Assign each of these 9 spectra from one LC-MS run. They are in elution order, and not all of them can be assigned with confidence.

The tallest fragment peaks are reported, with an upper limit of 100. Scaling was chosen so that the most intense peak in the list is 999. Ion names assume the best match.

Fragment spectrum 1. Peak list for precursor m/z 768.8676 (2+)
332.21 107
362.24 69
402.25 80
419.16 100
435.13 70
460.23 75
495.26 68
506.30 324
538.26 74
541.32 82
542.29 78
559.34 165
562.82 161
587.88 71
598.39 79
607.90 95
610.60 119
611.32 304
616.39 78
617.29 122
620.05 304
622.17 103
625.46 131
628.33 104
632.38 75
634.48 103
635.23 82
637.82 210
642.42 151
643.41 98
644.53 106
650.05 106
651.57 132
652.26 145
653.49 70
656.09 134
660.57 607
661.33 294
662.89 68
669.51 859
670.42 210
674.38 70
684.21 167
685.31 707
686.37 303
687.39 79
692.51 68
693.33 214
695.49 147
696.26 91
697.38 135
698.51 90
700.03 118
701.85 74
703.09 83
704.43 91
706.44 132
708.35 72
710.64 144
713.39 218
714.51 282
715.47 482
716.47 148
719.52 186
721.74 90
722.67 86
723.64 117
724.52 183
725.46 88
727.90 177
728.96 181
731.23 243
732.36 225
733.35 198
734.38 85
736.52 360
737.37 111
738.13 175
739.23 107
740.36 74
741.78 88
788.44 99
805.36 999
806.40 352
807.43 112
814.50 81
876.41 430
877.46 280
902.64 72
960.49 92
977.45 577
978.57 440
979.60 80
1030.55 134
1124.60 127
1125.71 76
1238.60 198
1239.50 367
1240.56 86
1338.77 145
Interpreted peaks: 332.21: y3, 402.25: y4-NH3, 419.16: y4, 506.30: y5, 541.32: b5-H2O, 559.34: b5, 616.39: y6-H2O, 617.29: y6-NH3, 632.38: a6, 634.48: y6, 642.42: b6-H2O, 660.57: b6, 713.39: b7-H2O, 719.52: y14^2, 731.23: b7 or y7-H2O, 788.44: b8, 806.40: y8, 807.43: y8 M+1, 960.49: y10-H2O, 1239.50: y12, 1240.56: y12 M+1, 1338.77: y13
Candidate: VVVNM[Oxidation]TAGN[Deamidated]QSSNAK
ID confidence: 0.40
Alternative assignments: VVVN[Deamidated]M[Oxidation]TAGNQSSNAK (prob. 0.20); VVVNM[Oxidation]TAGNQ[Deamidated]SSNAK (prob. 0.20); VVVNM[Oxidation]TAGNQSSNAK with an M+1 precursor (prob. 0.15)

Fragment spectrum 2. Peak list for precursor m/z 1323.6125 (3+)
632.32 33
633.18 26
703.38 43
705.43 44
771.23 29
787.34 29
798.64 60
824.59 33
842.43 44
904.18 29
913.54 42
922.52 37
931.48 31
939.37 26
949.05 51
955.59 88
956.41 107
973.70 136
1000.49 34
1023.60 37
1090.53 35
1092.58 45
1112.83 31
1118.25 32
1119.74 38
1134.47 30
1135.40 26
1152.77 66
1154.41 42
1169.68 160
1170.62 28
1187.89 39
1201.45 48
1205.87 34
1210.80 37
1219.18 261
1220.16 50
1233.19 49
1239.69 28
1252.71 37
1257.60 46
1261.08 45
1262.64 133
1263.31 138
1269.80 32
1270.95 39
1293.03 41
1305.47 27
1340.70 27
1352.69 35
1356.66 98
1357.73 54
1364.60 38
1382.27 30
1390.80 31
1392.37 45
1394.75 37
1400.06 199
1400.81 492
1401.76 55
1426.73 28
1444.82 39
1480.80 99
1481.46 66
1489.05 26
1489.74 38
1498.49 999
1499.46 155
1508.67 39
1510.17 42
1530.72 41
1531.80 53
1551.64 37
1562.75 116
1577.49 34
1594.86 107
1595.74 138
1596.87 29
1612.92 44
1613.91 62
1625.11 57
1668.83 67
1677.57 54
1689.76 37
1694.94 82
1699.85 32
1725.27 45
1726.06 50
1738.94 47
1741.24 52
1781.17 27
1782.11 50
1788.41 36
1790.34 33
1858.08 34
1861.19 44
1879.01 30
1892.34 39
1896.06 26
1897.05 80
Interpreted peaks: 632.32: y5, 703.38: y6, 913.54: y8-H2O, 931.48: y8, 955.59: b9-H2O, 956.41: b9-NH3, 1119.74: y10, 1169.68: b11, 1219.18: y23^2, 1239.69: b12-NH3, 1262.64: y24^2, 1356.66: y26^2, 1394.75: y13, 1400.06: y27^2, 1426.73: b14-H2O, 1444.82: b14, 1498.49: y29^2, 1508.67: y14, 1531.80: b15, 1595.74: y15, 1596.87: y15 M+1, 1612.92: y31^2, 1694.94: y16, 1738.94: b17-H2O, 1858.08: b18, 1896.06: y18
Candidate: GQSQSQQTQPVSTSSPQTSQNSVSNSTSSTN[Deamidated]LALENEK with an M+1 precursor
ID confidence: 0.50
Alternative assignments: GQSQSQQTQPVSTSSPQTSQN[Deamidated]SVSNSTSSTN[Deamidated]LALENEK (prob. 0.20)
Deamidation and a 13C precursor both add about 1 Da.

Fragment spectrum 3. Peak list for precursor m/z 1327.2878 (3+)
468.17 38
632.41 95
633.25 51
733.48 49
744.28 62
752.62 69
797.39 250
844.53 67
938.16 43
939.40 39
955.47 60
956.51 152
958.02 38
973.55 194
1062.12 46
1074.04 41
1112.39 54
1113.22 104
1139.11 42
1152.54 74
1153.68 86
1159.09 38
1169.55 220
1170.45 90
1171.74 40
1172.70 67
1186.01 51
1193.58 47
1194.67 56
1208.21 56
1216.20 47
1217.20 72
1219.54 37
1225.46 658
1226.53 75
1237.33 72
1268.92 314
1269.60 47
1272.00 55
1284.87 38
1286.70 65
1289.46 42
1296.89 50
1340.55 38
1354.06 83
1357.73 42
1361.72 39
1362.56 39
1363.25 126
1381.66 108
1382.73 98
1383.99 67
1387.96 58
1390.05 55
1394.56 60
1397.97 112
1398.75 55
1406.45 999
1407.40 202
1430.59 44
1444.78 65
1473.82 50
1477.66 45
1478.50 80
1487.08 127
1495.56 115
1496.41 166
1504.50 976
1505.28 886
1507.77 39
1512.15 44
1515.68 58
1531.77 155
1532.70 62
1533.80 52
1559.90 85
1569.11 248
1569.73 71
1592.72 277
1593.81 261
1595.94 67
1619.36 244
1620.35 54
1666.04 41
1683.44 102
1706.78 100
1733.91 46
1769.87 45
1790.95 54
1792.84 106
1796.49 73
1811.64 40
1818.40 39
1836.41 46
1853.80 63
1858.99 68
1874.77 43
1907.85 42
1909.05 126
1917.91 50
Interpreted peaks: 632.41: y5, 633.25: y5 M+1, 744.28: b7, 797.39: y15^2, 955.47: b9-H2O, 956.51: b9-NH3, 973.55: b9, 1062.12: y20^2, 1152.54: b11-NH3, 1169.55: b11, 1170.45: b11 M+1, 1193.58: y11, 1225.46: y23^2, 1268.92: y24^2, 1357.73: b13, 1381.66: y13, 1382.73: y13 M+1, 1406.45: y27^2, 1444.78: b14, 1504.50: y29^2, 1531.77: b15, 1532.70: b15 M+1, 1706.78: y16, 1907.85: y18
Candidate: GQSQSQQTQPVSTSSPQTSQNSLPN[Deamidated]STSSSNSVLENEK
ID confidence: 0.35
Alternative assignments: GQSQSQQTQPVSTSSPQTSQNSLPNSTSSSNSVLEN[Deamidated]EK (prob. 0.20); GQSQSQQTQPVSTSSPQTSQNSLPNSTSSSN[Deamidated]SVLENEK (prob. 0.20); GQSQSQQTQPVSTSSPQTSQN[Deamidated]SLPNSTSSSNSVLENEK (prob. 0.10)
The peaks do not settle the modification site.

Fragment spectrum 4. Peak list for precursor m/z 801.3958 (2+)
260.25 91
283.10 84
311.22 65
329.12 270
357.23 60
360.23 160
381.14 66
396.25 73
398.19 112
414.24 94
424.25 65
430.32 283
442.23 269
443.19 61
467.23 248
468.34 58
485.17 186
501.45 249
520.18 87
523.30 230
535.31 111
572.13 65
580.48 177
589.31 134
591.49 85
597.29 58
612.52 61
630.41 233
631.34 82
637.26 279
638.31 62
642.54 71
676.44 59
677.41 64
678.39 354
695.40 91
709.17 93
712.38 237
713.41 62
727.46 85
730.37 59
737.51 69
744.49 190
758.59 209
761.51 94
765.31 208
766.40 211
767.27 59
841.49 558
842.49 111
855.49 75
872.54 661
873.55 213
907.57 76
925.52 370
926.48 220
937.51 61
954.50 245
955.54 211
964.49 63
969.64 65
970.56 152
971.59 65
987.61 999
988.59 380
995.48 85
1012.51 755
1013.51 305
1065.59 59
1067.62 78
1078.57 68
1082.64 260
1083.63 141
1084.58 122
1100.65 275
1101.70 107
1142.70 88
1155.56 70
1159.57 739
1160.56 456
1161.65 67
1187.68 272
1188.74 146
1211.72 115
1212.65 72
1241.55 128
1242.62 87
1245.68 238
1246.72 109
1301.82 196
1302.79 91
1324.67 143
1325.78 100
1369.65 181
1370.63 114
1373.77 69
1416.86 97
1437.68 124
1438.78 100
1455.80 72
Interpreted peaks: 260.25: y2, 283.10: b3-NH3, 398.19: b4-NH3, 430.32: y4, 485.17: b5-NH3, 501.45: y5, 597.29: b6-H2O, 612.52: y6-H2O, 630.41: y6, 631.34: y6 M+1, 709.17: y13^2, 712.38: b7-H2O, 730.37: b7, 737.51: y14^2, 758.59: y7, 855.49: y8-NH3, 872.54: y8, 873.55: y8 M+1, 954.50: b9-H2O, 969.64: y9-H2O, 970.56: y9-NH3, 971.59: y9-NH3 M+1, 987.61: y9, 988.59: y9 M+1, 1082.64: y10-H2O, 1100.65: y10, 1101.70: y10 M+1, 1155.56: b11-NH3, 1187.68: y11, 1188.74: y11 M+1, 1324.67: b13-H2O, 1325.78: b13-H2O M+1, 1416.86: y13, 1437.68: b14-H2O, 1438.78: b14-H2O M+1
Candidate: QGNN[Deamidated]SLDNQEAGLLK
ID confidence: 0.60
Alternative assignments: QGN[Deamidated]NSLDNQEAGLLK (prob. 0.35)
The peaks do not settle the modification site.

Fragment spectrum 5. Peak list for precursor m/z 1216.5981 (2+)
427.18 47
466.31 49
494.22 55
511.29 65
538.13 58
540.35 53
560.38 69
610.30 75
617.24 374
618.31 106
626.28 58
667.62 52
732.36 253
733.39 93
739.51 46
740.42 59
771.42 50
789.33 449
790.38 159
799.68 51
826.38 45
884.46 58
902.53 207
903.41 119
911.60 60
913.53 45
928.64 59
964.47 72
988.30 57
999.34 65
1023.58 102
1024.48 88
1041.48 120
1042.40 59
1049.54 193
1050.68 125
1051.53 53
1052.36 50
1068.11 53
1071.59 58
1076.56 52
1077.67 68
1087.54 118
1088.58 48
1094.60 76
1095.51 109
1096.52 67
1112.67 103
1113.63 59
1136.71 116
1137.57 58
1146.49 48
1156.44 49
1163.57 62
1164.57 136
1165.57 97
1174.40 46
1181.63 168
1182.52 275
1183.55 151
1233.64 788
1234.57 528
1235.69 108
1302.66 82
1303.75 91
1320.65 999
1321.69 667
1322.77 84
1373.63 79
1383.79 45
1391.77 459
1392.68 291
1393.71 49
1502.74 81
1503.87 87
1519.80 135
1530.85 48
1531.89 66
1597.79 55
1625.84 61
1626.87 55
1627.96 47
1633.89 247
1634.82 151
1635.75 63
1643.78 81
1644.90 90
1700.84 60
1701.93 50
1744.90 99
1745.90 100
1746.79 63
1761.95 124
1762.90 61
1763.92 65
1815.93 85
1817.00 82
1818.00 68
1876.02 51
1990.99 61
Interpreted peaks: 540.35: b5-H2O, 560.38: y5, 617.24: y6, 618.31: y6 M+1, 732.36: y7, 733.39: y7 M+1, 789.33: y8, 790.38: y8 M+1, 884.46: y9-H2O, 902.53: y9, 903.41: y9 M+1, 913.53: b8, 1023.58: b9-H2O, 1041.48: b9, 1042.40: b9 M+1, 1049.54: y10, 1050.68: y10 M+1, 1094.60: b10-H2O, 1095.51: b10-NH3, 1096.52: b10-NH3 M+1, 1112.67: b10, 1113.63: b10 M+1, 1136.71: y11, 1137.57: y11 M+1, 1181.63: b11-H2O, 1182.52: b11-NH3, 1183.55: b11-NH3 M+1, 1233.64: y12, 1234.57: y12 M+1, 1302.66: y13-H2O, 1303.75: y13-NH3, 1320.65: y13, 1321.69: y13 M+1, 1373.63: y14-H2O, 1383.79: b13, 1391.77: y14, 1392.68: y14 M+1, 1502.74: y15-NH3 or a14, 1519.80: y15, 1530.85: b14, 1625.84: b15-H2O, 1633.89: y16, 1634.82: y16 M+1, 1643.78: b15, 1644.90: b15 M+1, 1700.84: b16, 1701.93: b16 M+1, 1744.90: y17-NH3, 1745.90: y17-NH3 M+1, 1761.95: y17, 1762.90: y17 M+1, 1815.93: b17, 1817.00: b17 M+1
Candidate: IDTIDIQNQASPSFLGN[Deamidated]GGQEVK
ID confidence: 0.95
Formula: C104H166N28O39; Monoisotopic mass: 2431.1867 Da; Order not shown by the fragments: I1-I6, G19-K23

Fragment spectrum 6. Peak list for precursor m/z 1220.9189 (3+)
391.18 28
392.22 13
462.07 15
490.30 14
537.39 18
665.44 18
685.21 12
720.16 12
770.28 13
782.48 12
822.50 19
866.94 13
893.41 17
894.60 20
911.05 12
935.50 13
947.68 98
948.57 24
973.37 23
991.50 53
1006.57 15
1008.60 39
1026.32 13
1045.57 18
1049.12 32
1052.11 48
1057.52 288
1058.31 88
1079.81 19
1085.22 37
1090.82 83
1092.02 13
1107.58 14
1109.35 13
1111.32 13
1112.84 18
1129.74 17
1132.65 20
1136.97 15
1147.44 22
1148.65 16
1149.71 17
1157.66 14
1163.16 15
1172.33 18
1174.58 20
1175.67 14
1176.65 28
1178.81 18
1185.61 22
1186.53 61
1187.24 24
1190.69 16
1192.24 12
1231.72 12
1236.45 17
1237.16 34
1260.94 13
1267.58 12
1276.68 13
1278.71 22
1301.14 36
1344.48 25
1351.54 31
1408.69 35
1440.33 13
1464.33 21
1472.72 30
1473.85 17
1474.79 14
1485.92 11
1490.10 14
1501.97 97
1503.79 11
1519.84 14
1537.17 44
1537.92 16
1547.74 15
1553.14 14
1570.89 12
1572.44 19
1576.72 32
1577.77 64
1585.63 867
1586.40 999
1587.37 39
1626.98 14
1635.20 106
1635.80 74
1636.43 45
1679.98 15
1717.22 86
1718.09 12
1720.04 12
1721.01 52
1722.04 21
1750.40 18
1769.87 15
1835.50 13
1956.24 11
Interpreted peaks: 391.18: b3, 947.68: y17^2, 991.50: y18^2, 1057.52: y29^3, 1090.82: y30^3, 1187.24: y21^2, 1301.14: y23^2, 1351.54: y24^2, 1408.69: y25^2, 1464.33: y26-H2O^2, 1501.97: y27^2, 1537.17: y28^2, 1576.72: y29-H2O^2, 1585.63: y29^2, 1635.20: y30^2, 1717.22: y31^2
Candidate: NLYVPAGENTEVNYN[Deamidated]SPNYFRPGNPSVFGINSK with an M+1 precursor
ID confidence: 0.50
Alternative assignments: NLYVPAGENTEVNYNSPNYFRPGN[Deamidated]PSVFGINSK with an M+1 precursor (prob. 0.25)

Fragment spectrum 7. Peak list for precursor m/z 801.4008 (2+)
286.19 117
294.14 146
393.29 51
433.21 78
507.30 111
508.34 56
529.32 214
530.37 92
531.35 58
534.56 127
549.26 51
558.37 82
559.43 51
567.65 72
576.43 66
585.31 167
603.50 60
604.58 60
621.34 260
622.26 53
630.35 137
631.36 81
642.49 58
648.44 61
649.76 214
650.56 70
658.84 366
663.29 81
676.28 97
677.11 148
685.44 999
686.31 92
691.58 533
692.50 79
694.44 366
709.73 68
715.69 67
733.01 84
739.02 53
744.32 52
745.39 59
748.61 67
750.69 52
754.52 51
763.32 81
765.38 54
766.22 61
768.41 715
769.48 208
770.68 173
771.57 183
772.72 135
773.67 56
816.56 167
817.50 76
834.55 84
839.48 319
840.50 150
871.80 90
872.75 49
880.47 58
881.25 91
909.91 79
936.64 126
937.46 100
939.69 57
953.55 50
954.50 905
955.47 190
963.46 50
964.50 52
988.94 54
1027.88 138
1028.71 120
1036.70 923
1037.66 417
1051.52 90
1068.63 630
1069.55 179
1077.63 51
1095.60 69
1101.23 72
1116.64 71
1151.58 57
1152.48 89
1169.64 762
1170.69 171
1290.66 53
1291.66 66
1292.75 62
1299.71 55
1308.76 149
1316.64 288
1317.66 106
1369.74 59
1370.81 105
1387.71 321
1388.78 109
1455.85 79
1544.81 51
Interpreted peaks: 286.19: b3, 294.14: y2, 393.29: y3, 433.21: b4, 507.30: y4, 585.31: y10^2, 621.34: y5, 622.26: y5 M+1, 630.35: b6-H2O, 648.44: b6, 658.84: y11^2, 685.44: y12-H2O^2, 694.44: y12^2, 745.39: b7-H2O, 763.32: b7, 768.41: y6, 769.48: y6 M+1, 834.55: b8, 839.48: y7, 840.50: y7 M+1, 953.55: a9, 954.50: y8, 955.47: y8 M+1, 963.46: b9-H2O, 964.50: b9-NH3, 1051.52: y9-NH3, 1068.63: y9, 1069.55: y9 M+1, 1077.63: b10-H2O, 1095.60: b10, 1151.58: y10-H2O, 1152.48: y10-NH3, 1169.64: y10, 1170.69: y10 M+1, 1290.66: b12-H2O, 1291.66: b12-NH3, 1292.75: b12-NH3 M+1, 1299.71: y11-NH3, 1308.76: b12, 1316.64: y11, 1317.66: y11 M+1, 1369.74: y12-H2O, 1387.71: y12, 1388.78: y12 M+1, 1455.85: b13
Candidate: TIAFTNN[Deamidated]AFNNVFK
ID confidence: 0.95
Formula: C74H108N18O22; Monoisotopic mass: 1600.7886 Da; Order not shown by the fragments: T1-I2

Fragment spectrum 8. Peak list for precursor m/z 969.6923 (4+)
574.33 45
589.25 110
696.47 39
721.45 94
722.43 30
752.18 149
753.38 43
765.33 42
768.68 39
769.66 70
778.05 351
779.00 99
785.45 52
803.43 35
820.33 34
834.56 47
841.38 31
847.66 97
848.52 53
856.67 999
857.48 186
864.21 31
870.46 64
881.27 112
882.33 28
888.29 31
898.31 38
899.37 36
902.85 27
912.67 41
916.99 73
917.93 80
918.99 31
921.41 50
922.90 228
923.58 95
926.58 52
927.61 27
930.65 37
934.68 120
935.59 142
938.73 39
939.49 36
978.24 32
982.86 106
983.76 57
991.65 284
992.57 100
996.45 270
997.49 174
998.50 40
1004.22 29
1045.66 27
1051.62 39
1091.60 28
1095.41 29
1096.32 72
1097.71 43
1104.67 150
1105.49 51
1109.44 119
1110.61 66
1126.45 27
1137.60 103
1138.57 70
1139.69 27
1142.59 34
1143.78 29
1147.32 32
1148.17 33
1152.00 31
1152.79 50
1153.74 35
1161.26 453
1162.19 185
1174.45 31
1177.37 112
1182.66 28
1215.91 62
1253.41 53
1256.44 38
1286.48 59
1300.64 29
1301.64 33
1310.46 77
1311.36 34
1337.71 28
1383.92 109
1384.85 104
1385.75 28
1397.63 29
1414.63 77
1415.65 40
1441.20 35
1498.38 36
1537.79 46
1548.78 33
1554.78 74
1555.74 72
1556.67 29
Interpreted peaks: 589.25: y5, 752.18: y6, 778.05: y13^2, 881.27: y7, 882.33: y7 M+1, 934.68: b16^2, 982.86: b17-NH3^2 or b17-H2O^2, 991.65: b17^2, 996.45: y8, 997.49: y8 M+1, 1104.67: b19^2, 1109.44: y9, 1110.61: y9 M+1, 1161.26: b20^2, 1256.44: y10, 1286.48: b11, 1383.92: b24^2, 1414.63: b12, 1415.65: b12 M+1
Candidate: NDQENQEGEEIKDPLELPEIPSN[Deamidated]FIDEYNQDGR
ID confidence: 0.40
Alternative assignments: NDQENQEGEEIKDPLELPEIPSNFIDEYNQDGR with an M+1 precursor (prob. 0.35)
Deamidation and a 13C precursor both add about 1 Da.

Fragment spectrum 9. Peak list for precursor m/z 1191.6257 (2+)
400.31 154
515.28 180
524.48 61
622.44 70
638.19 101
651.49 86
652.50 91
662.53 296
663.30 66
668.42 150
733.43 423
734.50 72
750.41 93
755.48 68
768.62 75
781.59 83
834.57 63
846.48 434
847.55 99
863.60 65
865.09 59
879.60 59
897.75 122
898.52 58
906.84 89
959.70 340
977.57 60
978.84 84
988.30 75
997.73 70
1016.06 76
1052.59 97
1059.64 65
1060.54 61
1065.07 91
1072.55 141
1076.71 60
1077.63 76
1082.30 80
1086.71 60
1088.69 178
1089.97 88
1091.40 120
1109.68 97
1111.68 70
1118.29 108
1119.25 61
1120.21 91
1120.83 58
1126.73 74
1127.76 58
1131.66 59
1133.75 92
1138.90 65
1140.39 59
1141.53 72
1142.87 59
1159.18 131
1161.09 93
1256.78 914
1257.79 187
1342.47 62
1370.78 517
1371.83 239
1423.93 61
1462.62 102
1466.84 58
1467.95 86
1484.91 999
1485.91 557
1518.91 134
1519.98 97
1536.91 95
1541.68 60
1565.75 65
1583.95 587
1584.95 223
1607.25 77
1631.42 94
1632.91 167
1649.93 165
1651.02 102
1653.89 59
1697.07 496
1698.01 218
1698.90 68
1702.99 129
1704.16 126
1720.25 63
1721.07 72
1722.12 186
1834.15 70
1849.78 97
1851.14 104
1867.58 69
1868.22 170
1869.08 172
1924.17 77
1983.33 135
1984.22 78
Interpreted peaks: 400.31: y3, 515.28: y4, 662.53: y5, 668.42: b6-H2O, 733.43: y6, 734.50: y6 M+1, 781.59: b7-H2O, 846.48: y7, 847.55: y7 M+1, 959.70: y8, 1076.71: y19^2, 1088.69: y9, 1109.68: b10-NH3, 1118.29: y20-H2O^2, 1126.73: b10, 1127.76: b10 M+1, 1256.78: y11, 1257.79: y11 M+1, 1370.78: y12, 1371.83: y12 M+1, 1423.93: b13, 1466.84: y13-H2O, 1484.91: y13, 1485.91: y13 M+1, 1518.91: b14-H2O, 1519.98: b14-H2O M+1, 1536.91: b14, 1583.95: y14, 1584.95: y14 M+1, 1632.91: b15-NH3, 1649.93: b15, 1651.02: b15 M+1, 1697.07: y15, 1698.01: y15 M+1, 1702.99: b16-H2O, 1704.16: b16-H2O M+1, 1851.14: b17-NH3, 1868.22: b17, 1869.08: b17 M+1, 1924.17: y17, 1983.33: b18, 1984.22: b18 M+1
Candidate: ETIN[Deamidated]NILVNNPAEILAFDQPR
ID confidence: 0.60
Alternative assignments: ETINN[Deamidated]ILVNNPAEILAFDQPR (prob. 0.25); ETINNILVN[Deamidated]NPAEILAFDQPR (prob. 0.05)
The peaks do not settle the modification site.

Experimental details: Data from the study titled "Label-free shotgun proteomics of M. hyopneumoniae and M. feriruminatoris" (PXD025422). The study covers Mesomycoplasma hyopneumoniae 232 and Mycoplasma feriruminatoris. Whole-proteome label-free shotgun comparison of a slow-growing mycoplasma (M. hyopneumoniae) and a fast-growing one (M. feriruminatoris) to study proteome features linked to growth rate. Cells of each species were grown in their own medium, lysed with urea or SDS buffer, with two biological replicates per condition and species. Sample conditions: strain: 232; material: cells; medium: Hayflick medium without glucose with 0.5% sodium pyruvate; time: 48 h growth. The peptides result from digestion with trypsin. Acquisition: CID on LTQ Orbitrap Velos. Fragment m/z values are accurate only to about 0.5.